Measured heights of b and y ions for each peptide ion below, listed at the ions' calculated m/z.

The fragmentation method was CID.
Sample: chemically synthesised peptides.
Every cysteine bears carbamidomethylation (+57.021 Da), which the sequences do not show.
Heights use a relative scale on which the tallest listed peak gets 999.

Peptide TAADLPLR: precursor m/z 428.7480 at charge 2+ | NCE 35
173.092 (322) [b2]
175.119 (10) [y1]
244.129 (86) [b3]
249.674 (4) [y4++]
288.203 (7) [y2]
342.706 (35) [y6++]
359.156 (93) [b4]
378.224 (19) [y7++]
385.256 (276) [y3]
472.240 (128) [b5]
498.340 (170) [y4]
569.293 (3) [b6]
613.367 (268) [y5]
682.377 (7) [b7]
684.404 (999) [y6]
755.441 (18) [y7]

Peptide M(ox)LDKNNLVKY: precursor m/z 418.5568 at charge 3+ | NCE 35
182.081 (105) [y1]
205.126 (5) [y3++]
252.628 (2) [b4++]
261.127 (38) [b2]
261.668 (28) [y4++]
310.176 (83) [y2]
318.689 (11) [y5++]
376.154 (44) [b3]
409.245 (999) [y3]
423.213 (49) [b7++]
439.758 (25) [y7++]
472.747 (12) [b8++]
497.272 (230) [y8++]
504.249 (21) [b4]
522.329 (86) [y4]
536.795 (48) [b9++]
553.814 (71) [y9++]
618.292 (24) [b5]
636.372 (24) [y5]
732.334 (96) [b6]
750.414 (3) [y6]
845.419 (4) [b7]
878.509 (1) [y7]
944.487 (15) [b8]

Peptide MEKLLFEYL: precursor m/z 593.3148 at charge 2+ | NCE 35
261.090 (148) [b2]
295.165 (726) [y2]
381.715 (5) [b6++]
389.185 (85) [b3]
424.208 (150) [y3]
446.236 (23) [b7++]
463.273 (15) [y7++]
502.269 (214) [b4]
527.768 (890) [b8++]
527.795 (890) [y8++]
571.276 (893) [y4]
615.353 (999) [b5]
684.360 (123) [y5]
762.422 (542) [b6]
797.444 (152) [y6]
891.464 (828) [b7]
925.539 (418) [y7]
1054.528 (401) [b8]
1054.582 (401) [y8]

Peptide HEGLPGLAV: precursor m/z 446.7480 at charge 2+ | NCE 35
118.086 (1) [y1]
189.123 (175) [y2]
219.111 (1) [b4++]
267.109 (2) [b2]
296.148 (1) [b6++]
302.207 (4) [y3]
324.130 (1) [b3]
352.690 (158) [b7++]
359.229 (3) [y4]
388.208 (999) [b8++]
437.214 (442) [b4]
456.282 (161) [y5]
534.267 (3) [b5]
569.366 (1) [y6]
591.289 (17) [b6]
626.387 (1) [y7]
704.373 (440) [b7]
755.430 (1) [y8]
775.410 (297) [b8]

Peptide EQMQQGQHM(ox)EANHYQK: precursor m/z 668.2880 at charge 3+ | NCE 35
258.108 (34) [b2]
275.171 (26) [y2]
288.150 (31) [y4++]
345.172 (4) [y5++]
380.690 (40) [y6++]
389.149 (37) [b3]
438.235 (120) [y3]
445.212 (29) [y7++]
517.208 (26) [b4]
518.729 (85) [y8++]
575.294 (39) [y4]
587.259 (499) [y9++]
622.245 (91) [b10++]
645.266 (130) [b5]
679.799 (999) [y11++]
689.337 (62) [y5]
702.288 (10) [b6]
743.828 (424) [y12++]
760.374 (76) [y6]
783.315 (60) [b13++]
807.858 (405) [y13++]
830.346 (14) [b7]
864.846 (103) [b14++]
873.378 (809) [y14++]
889.416 (30) [y7]
928.876 (115) [b15++]
967.405 (12) [b8]
1036.452 (11) [y8]
1173.511 (10) [y9]
1243.483 (7) [b10]
1314.520 (8) [b11]

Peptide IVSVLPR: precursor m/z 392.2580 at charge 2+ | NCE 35
175.119 (2) [y1]
213.160 (374) [b2]
272.172 (27) [y2]
286.182 (14) [y5++]
300.192 (33) [b3]
335.716 (9) [y6++]
385.256 (71) [y3]
399.260 (7) [b4]
484.324 (46) [y4]
512.344 (13) [b5]
571.356 (999) [y5]
609.397 (2) [b6]
670.425 (20) [y6]

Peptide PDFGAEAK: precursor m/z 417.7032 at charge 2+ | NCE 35
147.113 (68) [y1]
213.087 (403) [b2]
218.150 (553) [y2]
238.129 (2) [y5++]
311.663 (8) [y6++]
347.193 (35) [y3]
360.155 (126) [b3]
369.177 (11) [y7++]
417.177 (1) [b4]
475.251 (274) [y5]
488.214 (48) [b5]
617.257 (502) [b6]
622.320 (999) [y6]
688.294 (80) [b7]
737.346 (461) [y7]

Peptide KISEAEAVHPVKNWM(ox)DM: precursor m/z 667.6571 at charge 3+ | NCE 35
242.186 (30) [b2]
265.085 (21) [y2]
265.153 (21) [b5++]
329.218 (6) [b3]
365.193 (9) [b7++]
412.121 (34) [y3]
458.261 (13) [b4]
470.207 (36) [y7++]
483.256 (198) [b9++]
518.733 (152) [y8++]
529.298 (17) [b5]
531.783 (25) [b10++]
581.317 (28) [b11++]
587.263 (162) [y9++]
598.200 (38) [y4]
636.797 (101) [y10++]
645.364 (101) [b12++]
658.341 (291) [b6]
672.315 (14) [y11++]
702.386 (20) [b13++]
712.243 (48) [y5]
729.378 (35) [b7]
736.837 (35) [y12++]
772.355 (151) [y13++]
795.425 (50) [b14++]
828.446 (280) [b8]
836.877 (134) [y14++]
840.338 (88) [y6]
868.943 (70) [b15++]
880.393 (999) [y15++]
926.457 (36) [b16++]
936.935 (716) [y16++]
939.406 (35) [y7]
965.505 (135) [b9]
1036.459 (447) [y8]
1062.558 (3) [b10]
1161.626 (10) [b11]
1173.518 (50) [y9]
1272.586 (6) [y10]
1289.721 (1) [b12]
1343.624 (7) [y11]
1472.666 (2) [y12]
1543.703 (1) [y13]

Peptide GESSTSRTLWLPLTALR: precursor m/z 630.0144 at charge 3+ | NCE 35
187.071 (8) [b2]
274.103 (4) [b3]
287.190 (1) [y5++]
288.203 (9) [y2]
335.716 (285) [y6++]
353.162 (3) [b7++]
359.240 (37) [y3]
361.135 (1) [b4]
392.258 (88) [y7++]
403.686 (3) [b8++]
460.228 (185) [b9++]
460.288 (185) [y4]
485.298 (60) [y8++]
541.840 (10) [y9++]
549.215 (4) [b6]
553.267 (162) [b10++]
573.372 (56) [y5]
609.809 (999) [b11++]
658.336 (44) [b12++]
670.414 (921) [y11++]
670.425 (921) [y6]
705.316 (21) [b7]
713.930 (24) [y12++]
714.878 (55) [b13++]
764.454 (26) [y13++]
765.402 (84) [b14++]
783.509 (105) [y7]
800.920 (12) [b15++]
806.364 (13) [b8]
807.970 (32) [y14++]
851.486 (127) [y15++]
857.462 (5) [b16++]
916.007 (2) [y16++]
919.448 (76) [b9]
969.588 (111) [y8]
1082.672 (1) [y9]
1105.527 (48) [b10]
1183.720 (3) [y10]
1218.611 (110) [b11]
1428.748 (1) [b13]

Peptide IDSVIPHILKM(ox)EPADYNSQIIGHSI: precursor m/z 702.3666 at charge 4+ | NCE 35
207.111 (18) [y4++]
219.134 (17) [y2]
229.118 (101) [b2]
263.653 (62) [y5++]
316.150 (33) [b3]
320.195 (86) [y6++]
356.193 (94) [y3]
384.224 (35) [y7++]
413.214 (452) [y4]
415.219 (87) [b4]
427.740 (110) [y8++]
438.253 (29) [b8++]
464.923 (22) [b12+++]
484.762 (124) [y9++]
497.274 (21) [b13+++]
526.298 (998) [y5]
528.303 (111) [b5]
559.296 (82) [b15+++]
566.293 (121) [y10++]
613.650 (183) [b16+++]
623.807 (124) [y11++]
625.356 (96) [b6]
632.360 (115) [b11++]
639.382 (751) [y6]
644.656 (177) [y17+++]
659.325 (240) [y12++]
680.675 (636) [b18+++]
682.351 (191) [y18+++]
707.852 (28) [y13++]
745.408 (54) [b13++]
760.388 (85) [y20+++]
762.414 (88) [b7]
767.441 (171) [y7]
772.373 (117) [y14++]
780.926 (44) [b14++]
798.751 (427) [b21+++]
838.440 (218) [b15++]
845.891 (71) [y15++]
854.473 (506) [y8]
860.116 (999) [y23+++]
863.444 (437) [b23+++]
875.499 (59) [b8]
919.971 (190) [b16++]
966.480 (55) [y17++]
968.516 (230) [y9]
988.583 (66) [b9]
1091.552 (15) [y19++]
1116.678 (28) [b10]
1131.579 (40) [y10]
1140.078 (42) [y20++]
1196.620 (7) [y21++]
1226.133 (11) [b22++]
1246.154 (9) [y22++]
1289.670 (31) [y23++]
1294.662 (3) [b23++]
1392.755 (1) [b12]
1414.696 (4) [y13]

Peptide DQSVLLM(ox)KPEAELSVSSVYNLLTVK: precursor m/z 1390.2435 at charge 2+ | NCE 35
430.193 (7) [b4]
460.313 (40) [y4]
543.277 (49) [b5]
573.397 (46) [y5]
655.372 (11) [y12++]
656.361 (83) [b6]
679.337 (5) [b12++]
687.440 (69) [y6]
735.879 (20) [b13++]
776.435 (7) [y14++]
779.395 (9) [b14++]
803.397 (66) [b7]
850.503 (179) [y7]
872.445 (16) [b16++]
876.475 (7) [y16++]
915.961 (18) [b17++]
931.492 (53) [b8]
949.572 (50) [y8]
965.496 (15) [b18++]
989.049 (29) [y18++]
1028.544 (27) [b9]
1036.604 (97) [y9]
1062.567 (84) [y19++]
1119.109 (41) [y20++]
1123.636 (275) [y10]
1157.587 (43) [b10]
1160.591 (148) [b21++]
1175.651 (159) [y21++]
1222.704 (114) [y11]
1225.185 (40) [y22++]
1228.624 (67) [b11]
1267.656 (35) [b23++]
1268.701 (90) [y23++]
1309.736 (270) [y12]
1332.730 (353) [y24++]
1422.820 (168) [y13]
1470.751 (78) [b13]
1551.863 (119) [y14]
1557.783 (31) [b14]
1622.900 (123) [y15]
1656.851 (102) [b15]
1743.883 (30) [b16]
1751.943 (31) [y16]
1830.915 (84) [b17]
1848.995 (999) [y17]
1929.984 (49) [b18]
1977.090 (183) [y18]

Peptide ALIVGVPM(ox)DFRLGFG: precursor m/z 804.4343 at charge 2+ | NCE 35
280.129 (2) [y3]
298.213 (28) [b3]
393.213 (16) [y4]
397.281 (31) [b4]
454.302 (124) [b5]
528.253 (43) [y9++]
549.314 (48) [y5]
553.371 (337) [b6]
577.787 (10) [y10++]
606.298 (8) [y11++]
608.331 (14) [b11++]
650.424 (10) [b7]
655.832 (131) [y12++]
664.873 (20) [b12++]
693.384 (50) [b13++]
696.383 (31) [y6]
712.374 (75) [y13++]
766.918 (193) [b14++]
768.916 (6) [y14++]
811.410 (13) [y7]
912.486 (24) [b9]
958.445 (7) [y8]
1055.498 (999) [y9]
1059.554 (29) [b10]
1154.566 (53) [y10]
1211.588 (189) [y11]
1215.655 (56) [b11]
1310.656 (38) [y12]
1328.740 (11) [b12]
1385.761 (9) [b13]
1423.740 (2) [y13]

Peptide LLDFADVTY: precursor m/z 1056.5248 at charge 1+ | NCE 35
342.202 (21) [b3]
382.197 (15) [y3]
489.271 (16) [b4]
497.224 (14) [y4]
560.308 (70) [b5]
568.261 (19) [y5]
675.335 (162) [b6]
715.330 (97) [y6]
774.403 (999) [b7]
830.357 (62) [y7]
875.451 (623) [b8]
943.441 (5) [y8]